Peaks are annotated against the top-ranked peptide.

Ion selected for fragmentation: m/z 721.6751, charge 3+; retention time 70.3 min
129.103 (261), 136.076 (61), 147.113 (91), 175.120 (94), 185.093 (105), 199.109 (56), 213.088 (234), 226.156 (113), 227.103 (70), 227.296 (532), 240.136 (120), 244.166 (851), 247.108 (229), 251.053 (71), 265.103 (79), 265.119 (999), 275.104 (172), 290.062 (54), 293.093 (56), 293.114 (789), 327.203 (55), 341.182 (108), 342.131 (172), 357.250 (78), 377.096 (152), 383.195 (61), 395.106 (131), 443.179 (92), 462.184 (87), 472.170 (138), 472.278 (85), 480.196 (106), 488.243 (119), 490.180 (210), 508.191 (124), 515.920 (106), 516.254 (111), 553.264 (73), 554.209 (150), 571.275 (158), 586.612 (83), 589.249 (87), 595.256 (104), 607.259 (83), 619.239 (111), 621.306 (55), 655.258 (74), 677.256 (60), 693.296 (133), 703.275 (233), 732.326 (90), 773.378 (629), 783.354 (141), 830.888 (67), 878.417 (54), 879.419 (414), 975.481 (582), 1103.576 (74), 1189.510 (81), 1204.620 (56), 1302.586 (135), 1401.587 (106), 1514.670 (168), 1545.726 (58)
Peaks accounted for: 147.113 is y1 | 244.166 is y2 | 357.250 is y3 | 472.278 is y4 | 975.481 is y9 | 488.243 is y9²⁺ | 1103.576 is y10 | 1204.620 is y11 | 773.378 is y14²⁺ | 830.888 is y15²⁺ | 879.419 is y16²⁺ | 586.612 is y16³⁺ | 293.114 is b2 | 129.103 is y1-H2O | 226.156 is y2-H2O | 275.104 is b2-H2O | 265.119 is a2 | 185.093 is internal PD-CO | 199.109 is internal PE-CO | 213.088 is internal PD | 227.103 is internal PE | 327.203 is internal TKP | 342.131 is internal DPE | 443.179 is internal PEDT | 554.209 is internal PDPED | 571.275 is internal PEDTK | 619.239 is internal PAGYDD | 655.258 is internal PDPEDT | 136.076 is imm. Y
Possible peptides:
#1 EYIPDPEDTKPAGYDDIPK (confidence 99%)
Modifications: none
Formula: C97H143N21O35
Monoisotopic mass: 2162.0055 Da
Bonds covered: 11 of 18
Residues whose order the peaks leave open: E1-Y2, P6-D8, P11-D15

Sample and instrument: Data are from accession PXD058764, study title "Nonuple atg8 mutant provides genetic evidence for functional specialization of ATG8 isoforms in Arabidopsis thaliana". The analysed material came from Arabidopsis thaliana. Sample details: strain: Col-0; material: seedlings, 7-day-old; extract: streptavidin pull-down of biotinylated proteins, on-bead trypsin digest. The sample was digested using trypsin. Spectra were recorded on Orbitrap Exploris 480 using HCD fragmentation.